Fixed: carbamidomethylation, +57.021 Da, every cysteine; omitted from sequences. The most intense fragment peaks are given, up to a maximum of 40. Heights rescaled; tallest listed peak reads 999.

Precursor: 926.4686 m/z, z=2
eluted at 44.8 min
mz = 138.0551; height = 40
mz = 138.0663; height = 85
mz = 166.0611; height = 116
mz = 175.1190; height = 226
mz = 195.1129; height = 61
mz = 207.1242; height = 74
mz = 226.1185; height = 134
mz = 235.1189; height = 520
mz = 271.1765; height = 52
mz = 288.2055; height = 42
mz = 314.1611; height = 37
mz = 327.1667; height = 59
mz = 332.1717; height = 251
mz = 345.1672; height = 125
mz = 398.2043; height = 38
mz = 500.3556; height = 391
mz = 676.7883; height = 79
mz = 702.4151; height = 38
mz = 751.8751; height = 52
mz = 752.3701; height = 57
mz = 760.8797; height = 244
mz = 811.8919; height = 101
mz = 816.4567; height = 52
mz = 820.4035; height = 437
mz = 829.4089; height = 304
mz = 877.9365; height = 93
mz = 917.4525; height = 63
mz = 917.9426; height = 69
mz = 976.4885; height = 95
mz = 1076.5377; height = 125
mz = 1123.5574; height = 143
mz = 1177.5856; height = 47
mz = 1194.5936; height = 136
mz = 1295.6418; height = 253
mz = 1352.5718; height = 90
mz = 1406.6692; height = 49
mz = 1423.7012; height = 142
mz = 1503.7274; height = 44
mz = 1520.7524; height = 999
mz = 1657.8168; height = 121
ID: PPHPQTAFCNSDLVIR (90%)
Modified residues: only the fixed ones
Formula: C81H126N24O24S
Calculated mass: 1850.9098 Da
Precursor mass error: +7.0 ppm
Matched intensity: 89%
Taxon: Homo sapiens
Precursor neutral mass: 1850.923 Da
Fragment annotation:
175.1190: y1+
195.1129: b2+
207.1242: internal PH-CO
226.1185: internal PQ
235.1189: internal PH
271.1765: y2-NH3+
288.2055: y2+
314.1611: b3-H2O+
327.1667: internal PQT
332.1717: b3+
398.2043: internal PQTA
500.3556: y4+
676.7883: b12++
702.4151: y6+
751.8751: y13-H2O++
752.3701: y13-NH3++
760.8797: y13++
816.4567: y7+
820.4035: y14-H2O++
829.4089: y14++
877.9365: y15++
917.4525: precursor-H2O++
917.9426: precursor-NH3++
976.4885: y8+
1123.5574: y9+
1194.5936: y10+
1295.6418: y11+
1352.5718: b12+
1406.6692: y12-NH3+
1423.7012: y12+
1503.7274: y13-NH3+
1520.7524: y13+
1657.8168: y14+

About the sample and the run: Organism(s): Homo sapiens. Sample conditions: strain: primary adipose-derived stem cells; medium: StemPro E8 serum- and albumin-free medium; time: 24 h preconditioning; method: nanoUPLC C18 reversed phase, Q Exactive Plus, positive mode, label-free. Fragment ions were generated by HCD.